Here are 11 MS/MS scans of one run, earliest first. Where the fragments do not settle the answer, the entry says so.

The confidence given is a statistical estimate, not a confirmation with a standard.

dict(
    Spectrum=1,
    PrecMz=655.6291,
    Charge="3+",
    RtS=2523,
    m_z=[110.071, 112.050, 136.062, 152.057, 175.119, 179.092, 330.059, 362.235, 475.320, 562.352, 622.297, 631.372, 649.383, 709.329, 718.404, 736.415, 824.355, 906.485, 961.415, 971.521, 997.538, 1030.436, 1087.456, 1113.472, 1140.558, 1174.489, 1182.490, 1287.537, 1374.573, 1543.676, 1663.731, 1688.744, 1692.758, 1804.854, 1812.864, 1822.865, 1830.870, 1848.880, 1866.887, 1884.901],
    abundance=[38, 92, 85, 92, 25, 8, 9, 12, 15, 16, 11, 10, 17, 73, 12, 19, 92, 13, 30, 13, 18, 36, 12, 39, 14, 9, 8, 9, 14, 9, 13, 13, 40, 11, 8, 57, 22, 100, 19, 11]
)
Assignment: (+304.21)-GLSSSTS(+79.97)HDSSC(+57.02)SLR
Estimated probability: 0.90
Competing matches: (+304.21)-GLSSST(+79.97)SHDSSC(+57.02)SLR (0.05)
Positional isomers that this scan does not fully resolve.
Error: +1.2 ppm; From protein: Sad1 and UNC84 domain containing 1 (Sun1, A0A8I6A5F2); Position in protein: 141-155; Organism: Rattus norvegicus
Fragment ions for the leading candidate: 110.07 = imm. H; 175.12 = y(1); 362.24 = b(1); 475.32 = b(2); 562.35 = b(3); 622.30 = y(5); 631.37 = b(4)-H2O; 649.38 = b(4); 709.33 = y(6); 718.40 = b(5)-H2O; 736.42 = b(5); 824.36 = y(7); 906.49 = b(7)-H3PO4; 961.42 = y(8); 1030.44 = y(9)-H3PO4

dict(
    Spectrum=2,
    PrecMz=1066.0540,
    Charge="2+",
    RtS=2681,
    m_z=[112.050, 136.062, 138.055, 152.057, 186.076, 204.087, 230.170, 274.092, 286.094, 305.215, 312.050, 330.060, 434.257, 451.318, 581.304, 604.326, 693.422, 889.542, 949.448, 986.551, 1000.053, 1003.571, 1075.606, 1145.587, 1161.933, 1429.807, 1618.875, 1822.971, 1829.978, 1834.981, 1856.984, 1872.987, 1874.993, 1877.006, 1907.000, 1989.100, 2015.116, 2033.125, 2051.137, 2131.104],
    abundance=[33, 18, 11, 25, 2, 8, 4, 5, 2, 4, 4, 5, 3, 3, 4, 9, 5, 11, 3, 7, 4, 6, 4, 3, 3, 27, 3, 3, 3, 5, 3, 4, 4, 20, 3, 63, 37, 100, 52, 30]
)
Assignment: (+304.21)-ETS(+79.97)PTRGEPVGGQK(+304.21)
Estimated probability: 0.80
Competing matches: (+304.21)-ET(+79.97)SPTRGEPVGGQK(+304.21) (0.10)
Positional isomers that this scan does not fully resolve.
Fragment ions for the leading candidate: 305.22 = intact tag; 434.26 = b(1); 451.32 = y(1); 604.33 = b(3)-H3PO4; 693.42 = y(4); 889.54 = y(6); 1075.61 = y(8); 1429.81 = y(11); 2131.10 = p

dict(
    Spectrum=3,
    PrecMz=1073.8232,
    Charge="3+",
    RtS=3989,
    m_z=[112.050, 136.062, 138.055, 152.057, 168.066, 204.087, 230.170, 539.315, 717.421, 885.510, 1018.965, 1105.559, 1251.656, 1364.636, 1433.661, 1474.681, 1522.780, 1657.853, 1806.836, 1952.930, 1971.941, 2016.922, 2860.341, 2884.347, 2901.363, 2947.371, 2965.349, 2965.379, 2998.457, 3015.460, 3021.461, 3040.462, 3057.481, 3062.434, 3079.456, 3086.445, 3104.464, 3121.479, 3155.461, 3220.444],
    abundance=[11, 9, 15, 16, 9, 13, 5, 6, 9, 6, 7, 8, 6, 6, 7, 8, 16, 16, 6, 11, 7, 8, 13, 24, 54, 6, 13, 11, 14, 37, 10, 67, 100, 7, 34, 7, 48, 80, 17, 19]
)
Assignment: (+304.21)-AYLQGVAEDRDYM(+15.99)S(+79.97)DSEVSSTRPSR
Estimated probability: 0.55
Competing matches: (+304.21)-AYLQGVAEDRDYM(+15.99)SDSEVSSTRPS(+79.97)R (0.10); (+304.21)-AYLQGVAEDRDYM(+15.99)SDSEVSS(+79.97)TRPSR (0.05); (+304.21)-AYLQGVAEDRDYM(+15.99)SDSEVS(+79.97)STRPSR (0.05)
Positional isomers that this scan does not fully resolve.
Fragment ions for the leading candidate: 539.32 = b(2); 1105.56 = y(10); 1251.66 = b(9); 1522.78 = b(11); 2016.92 = b(15)-H3PO4; 2860.34 = b(23)-H3PO4; 2947.37 = b(24)-H3PO4

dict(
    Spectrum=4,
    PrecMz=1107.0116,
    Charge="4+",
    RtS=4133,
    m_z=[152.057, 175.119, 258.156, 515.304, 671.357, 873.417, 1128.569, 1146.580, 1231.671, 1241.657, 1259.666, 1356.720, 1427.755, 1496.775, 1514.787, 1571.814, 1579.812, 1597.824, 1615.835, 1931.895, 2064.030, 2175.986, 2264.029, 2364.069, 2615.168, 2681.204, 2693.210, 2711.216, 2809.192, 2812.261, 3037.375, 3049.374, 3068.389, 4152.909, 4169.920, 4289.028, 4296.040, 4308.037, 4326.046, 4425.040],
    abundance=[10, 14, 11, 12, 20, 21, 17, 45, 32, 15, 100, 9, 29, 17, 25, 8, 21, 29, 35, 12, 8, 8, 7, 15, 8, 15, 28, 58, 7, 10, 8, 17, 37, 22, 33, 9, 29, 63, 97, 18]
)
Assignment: (+304.21)-SRGEHSSTLPASTPSYTSGTSPTSLSSLEEDSDSS(+79.97)PSRR
Estimated probability: 0.75
Competing matches: (+304.21)-SRGEHSSTLPASTPSYTSGTSPTSLSSLEEDSDS(+79.97)SPSRR (0.10)
Positional isomers that this scan does not fully resolve.
From protein: Protein bassoon (Bsn, O88778); Position in protein: 970-1008; Organism: Rattus norvegicus
Fragment ions for the leading candidate: 175.12 = y(1); 258.16 = y(4)++; 515.30 = y(4); 671.36 = y(6)-H3PO4; 873.42 = y(8)-H3PO4; 1128.57 = b(8)-H2O; 1146.58 = b(8); 1231.67 = a(9); 1241.66 = b(9)-H2O; 1259.67 = b(9); 1356.72 = b(10); 1427.76 = b(11); 1496.78 = b(12)-H2O; 1514.79 = b(12); 1597.82 = b(13)-H2O; 1615.84 = b(13); 1931.90 = y(18)-H3PO4; 2064.03 = b(17); 2264.03 = y(22)-H3PO4; 2615.17 = y(25)-H3PO4; 3068.39 = y(30)-H3PO4; 4152.91 = b(38)-H3PO4; 4425.04 = p

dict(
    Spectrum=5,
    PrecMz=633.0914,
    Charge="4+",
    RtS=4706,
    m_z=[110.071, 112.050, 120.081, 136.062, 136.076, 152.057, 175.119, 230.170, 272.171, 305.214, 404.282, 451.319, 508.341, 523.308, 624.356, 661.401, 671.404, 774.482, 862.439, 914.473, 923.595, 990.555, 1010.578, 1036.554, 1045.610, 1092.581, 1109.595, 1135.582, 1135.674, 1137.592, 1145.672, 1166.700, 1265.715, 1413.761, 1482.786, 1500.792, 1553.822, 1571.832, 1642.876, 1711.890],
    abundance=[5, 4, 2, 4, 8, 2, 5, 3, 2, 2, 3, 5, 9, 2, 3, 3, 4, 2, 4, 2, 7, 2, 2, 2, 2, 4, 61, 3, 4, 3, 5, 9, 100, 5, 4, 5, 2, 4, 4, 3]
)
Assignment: (+304.21)-WK(+304.21)PDYDSAASEYGK(+304.21)
Estimated probability: 0.99
Competing matches: none close
Error: -0.2 ppm
Fragment ions: 136.08 = imm. Y; 305.21 = intact tag; 451.32 = y(1); 508.34 = y(2); 671.40 = y(3); 923.60 = b(2); 1135.67 = b(4); 1413.76 = b(6); 1482.79 = b(7)-H2O; 1500.79 = b(7); 1553.82 = b(8)-H2O; 1571.83 = b(8); 1642.88 = b(9); 1711.89 = b(10)-H2O

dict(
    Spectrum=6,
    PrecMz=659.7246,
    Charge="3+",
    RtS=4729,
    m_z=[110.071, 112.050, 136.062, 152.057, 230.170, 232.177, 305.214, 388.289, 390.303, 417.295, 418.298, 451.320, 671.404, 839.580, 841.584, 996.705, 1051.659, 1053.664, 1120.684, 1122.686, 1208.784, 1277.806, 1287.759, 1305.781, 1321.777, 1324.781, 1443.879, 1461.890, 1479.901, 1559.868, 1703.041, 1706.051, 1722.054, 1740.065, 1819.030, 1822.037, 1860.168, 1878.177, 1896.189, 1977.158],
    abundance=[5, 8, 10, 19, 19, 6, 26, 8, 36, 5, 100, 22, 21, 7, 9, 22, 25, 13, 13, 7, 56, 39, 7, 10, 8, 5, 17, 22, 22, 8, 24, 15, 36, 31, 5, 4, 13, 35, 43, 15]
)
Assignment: (+304.21)-IPSS(+79.97)PDLK(+304.21)K(+304.21)
Estimated probability: 0.90
Competing matches: (+304.21)-IPS(+79.97)SPDLK(+304.21)K(+304.21) (0.05)
Positional isomers that this scan does not fully resolve.
Error: -0.5 ppm; From protein: Potassium voltage-gated channel subfamily A member 2 (Kcna2, P63142); Position in protein: 438-446; Organism: Rattus norvegicus
Fragment ions for the leading candidate: 305.21 = intact tag; 390.30 = a(1); 418.30 = b(1); 451.32 = y(1); 671.40 = b(4)-H3PO4; 996.71 = y(3); 1208.78 = y(5); 1277.81 = y(6)-H3PO4; 1461.89 = y(8)-H3PO4; 1559.87 = y(8); 1977.16 = p

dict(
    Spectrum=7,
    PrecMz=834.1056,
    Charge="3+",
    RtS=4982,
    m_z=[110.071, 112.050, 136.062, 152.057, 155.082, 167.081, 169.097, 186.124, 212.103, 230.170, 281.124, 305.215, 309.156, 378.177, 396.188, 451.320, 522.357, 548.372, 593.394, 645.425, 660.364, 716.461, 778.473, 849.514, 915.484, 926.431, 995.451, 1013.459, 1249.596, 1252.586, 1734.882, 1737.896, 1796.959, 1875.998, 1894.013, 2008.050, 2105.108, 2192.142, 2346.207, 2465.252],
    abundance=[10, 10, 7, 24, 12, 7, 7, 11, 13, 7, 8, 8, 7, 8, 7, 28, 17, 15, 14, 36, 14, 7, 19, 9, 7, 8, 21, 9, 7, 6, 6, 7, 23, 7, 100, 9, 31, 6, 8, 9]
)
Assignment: (+304.21)-QSS(+79.97)APASPAASAAGLAGQAAK(+304.21)
Estimated probability: 0.55
Competing matches: (+304.21)-QS(+79.97)SAPASPAASAAGLAGQAAK(+304.21) (0.35)
Positional isomers that this scan does not fully resolve.
From protein: Calcium/calmodulin-dependent protein kinase type II subunit gamma (Camk2g, P11730); Position in protein: 319-339; Organism: Rattus norvegicus
Fragment ions for the leading candidate: 305.22 = intact tag; 451.32 = y(1); 522.36 = y(2); 593.39 = y(3); 660.36 = b(4)-H3PO4; 778.47 = y(5); 849.51 = y(6); 915.48 = b(7)-H3PO4; 926.43 = b(6); 995.45 = b(7)-H2O; 1013.46 = b(7); 1252.59 = b(10)

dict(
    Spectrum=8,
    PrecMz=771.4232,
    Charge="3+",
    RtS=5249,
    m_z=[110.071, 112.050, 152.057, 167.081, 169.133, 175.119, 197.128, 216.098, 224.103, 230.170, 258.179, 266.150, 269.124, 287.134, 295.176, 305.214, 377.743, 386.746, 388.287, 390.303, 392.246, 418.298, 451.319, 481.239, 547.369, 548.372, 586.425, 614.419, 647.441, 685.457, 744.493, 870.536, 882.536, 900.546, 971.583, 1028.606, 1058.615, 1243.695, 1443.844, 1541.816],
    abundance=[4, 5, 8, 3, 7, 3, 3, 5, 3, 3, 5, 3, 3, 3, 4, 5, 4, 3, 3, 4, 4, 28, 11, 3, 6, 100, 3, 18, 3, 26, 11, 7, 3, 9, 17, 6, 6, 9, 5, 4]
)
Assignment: (+304.21)-LPVASQASQGTGS(+79.97)PVPK(+304.21)
Estimated probability: 0.98
Competing matches: none close
Error: +1.9 ppm; From protein: YEATS domain-containing protein 2 (Yeats2, A6JSC0); Position in protein: 522-538; Organism: Rattus norvegicus
Fragment ions: 169.13 = int PV-CO; 197.13 = int PV; 216.10 = int SQ; 269.12 = int ASQ-H2O; 287.13 = int ASQ; 305.21 = intact tag; 390.30 = a(1); 418.30 = b(1); 451.32 = y(1); 548.37 = y(2); 586.43 = a(3); 614.42 = b(3); 647.44 = y(3); 685.46 = b(4); 744.49 = y(4); 870.54 = y(6)-H3PO4; 882.54 = b(6)-H2O; 900.55 = b(6); 971.58 = b(7); 1028.61 = y(8)-H3PO4; 1058.62 = b(8); 1243.70 = b(10)

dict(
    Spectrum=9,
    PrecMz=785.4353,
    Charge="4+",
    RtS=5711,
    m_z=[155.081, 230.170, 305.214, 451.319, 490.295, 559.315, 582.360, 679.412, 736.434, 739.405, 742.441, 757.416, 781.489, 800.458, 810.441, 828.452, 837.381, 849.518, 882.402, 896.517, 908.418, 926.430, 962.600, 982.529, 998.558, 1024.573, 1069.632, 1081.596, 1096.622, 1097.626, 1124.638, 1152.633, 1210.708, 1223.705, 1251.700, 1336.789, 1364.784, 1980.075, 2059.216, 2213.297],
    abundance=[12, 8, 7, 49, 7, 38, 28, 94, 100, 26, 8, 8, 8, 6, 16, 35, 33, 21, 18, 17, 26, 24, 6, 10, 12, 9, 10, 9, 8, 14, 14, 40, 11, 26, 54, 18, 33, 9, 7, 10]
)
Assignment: (+304.21)-GQS(+79.97)PTAPGPPK(+304.21)DQGAVLLGPMK(+304.21)
Estimated probability: 0.99
Competing matches: none close
Error: -0.3 ppm; From protein: Microtubule-associated protein 6 (Map6, Q63560); Position in protein: 679-700; Organism: Rattus norvegicus
Fragment ions: 155.08 = int PG; 305.21 = intact tag; 451.32 = y(1); 490.30 = b(2); 559.32 = b(3)-H3PO4; 582.36 = y(2); 679.41 = y(3); 736.43 = y(4); 742.44 = int PPK(+304.21)D; 757.42 = b(5)-H3PO4; 781.49 = int PGPPK(+304.21); 828.45 = b(6)-H3PO4; 837.38 = b(5)-H2O; 849.52 = y(5); 896.52 = int PGPPK(+304.21)D; 908.42 = b(6)-H2O; 926.43 = b(6); 962.60 = y(6); 982.53 = b(8)-H3PO4; 1096.62 = b(17)-H3PO4++; 1980.08 = b(15)-H3PO4; 2059.22 = y(14); 2213.30 = y(16)

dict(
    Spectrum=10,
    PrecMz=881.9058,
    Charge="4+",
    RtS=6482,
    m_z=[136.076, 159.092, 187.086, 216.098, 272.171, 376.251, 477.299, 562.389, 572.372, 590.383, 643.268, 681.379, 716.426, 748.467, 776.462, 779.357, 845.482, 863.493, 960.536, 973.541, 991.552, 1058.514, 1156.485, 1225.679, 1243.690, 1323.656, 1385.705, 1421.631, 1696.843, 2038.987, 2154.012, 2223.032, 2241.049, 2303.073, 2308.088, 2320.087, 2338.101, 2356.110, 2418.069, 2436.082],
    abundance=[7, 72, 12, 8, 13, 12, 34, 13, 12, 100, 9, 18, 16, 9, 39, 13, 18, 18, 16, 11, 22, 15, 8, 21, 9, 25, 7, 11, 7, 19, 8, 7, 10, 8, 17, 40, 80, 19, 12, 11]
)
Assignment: (+304.21)-ATLWSQPSDSQQYFC(+57.02)PPAPLS(+79.97)PS(+79.97)SRPR
Estimated probability: 0.45
Competing matches: (+304.21)-ATLWSQPSDSQQYFC(+57.02)PPAPLS(+79.97)PSS(+79.97)RPR (0.45)
Positional isomers that this scan does not fully resolve.
From protein: Septin-4 (Septin4, A0A096MJN4); Position in protein: 61-87; Organism: Rattus norvegicus
Fragment ions for the leading candidate: 136.08 = imm. Y; 159.09 = imm. W; 216.10 = int SQ; 272.17 = y(2); 376.25 = b(1); 477.30 = b(2); 562.39 = a(3); 572.37 = b(3)-H2O; 590.38 = b(3); 643.27 = int PSDSQQ; 681.38 = y(6)-H3PO4; 748.47 = a(4); 776.46 = b(4); 779.36 = y(6); 845.48 = b(5)-H2O; 863.49 = b(5); 973.54 = b(6)-H2O; 991.55 = b(6); 1058.51 = y(9)-H3PO4; 1156.49 = y(9); 1323.66 = y(12)-H3PO4; 1421.63 = y(12); 2436.08 = y(21)-H3PO4

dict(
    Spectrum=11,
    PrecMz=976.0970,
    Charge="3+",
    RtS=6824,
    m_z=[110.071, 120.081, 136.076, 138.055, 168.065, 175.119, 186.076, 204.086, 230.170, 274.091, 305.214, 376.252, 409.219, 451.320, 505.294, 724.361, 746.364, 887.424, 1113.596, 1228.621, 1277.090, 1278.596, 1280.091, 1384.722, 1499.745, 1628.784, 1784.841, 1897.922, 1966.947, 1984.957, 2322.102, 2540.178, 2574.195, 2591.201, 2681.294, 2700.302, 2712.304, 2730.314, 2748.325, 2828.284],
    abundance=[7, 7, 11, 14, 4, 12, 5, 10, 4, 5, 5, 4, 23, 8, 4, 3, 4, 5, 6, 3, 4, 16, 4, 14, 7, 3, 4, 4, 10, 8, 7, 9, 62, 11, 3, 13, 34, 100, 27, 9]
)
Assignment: (+304.21)-AES(+79.97)GDSLS(+79.97)SEDRDLLYSIDAYR
Estimated probability: 0.40
Competing matches: (+304.21)-AES(+79.97)GDSLSS(+79.97)EDRDLLYSIDAYR (0.40); (+304.21)-AES(+79.97)GDS(+79.97)LSSEDRDLLYSIDAYR (0.15)
Positional isomers that this scan does not fully resolve.
Fragment ions for the leading candidate: 136.08 = imm. Y; 175.12 = y(1); 305.21 = intact tag; 376.25 = b(1); 409.22 = y(3); 505.29 = b(2); 724.36 = y(6); 746.36 = b(5)-H3PO4; 887.42 = y(7); 1113.60 = y(9); 1228.62 = y(10); 1384.72 = y(11); 1499.75 = y(12); 1628.78 = y(13); 1784.84 = y(15)-H3PO4; 1897.92 = y(16)-H3PO4; 1984.96 = y(17)-H3PO4

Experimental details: Sample: Rattus norvegicus. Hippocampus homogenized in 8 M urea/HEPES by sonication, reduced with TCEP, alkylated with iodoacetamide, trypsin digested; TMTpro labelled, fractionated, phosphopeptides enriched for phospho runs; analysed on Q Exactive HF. Sample conditions: material: hippocampus; time: young adult (8 weeks old at start); extract: phosphopeptide enrichment; tmt mix: ethanol gavage and water gavage rats; fraction: 10. The digest was prepared with trypsin. The instrument used was Q Exactive HF.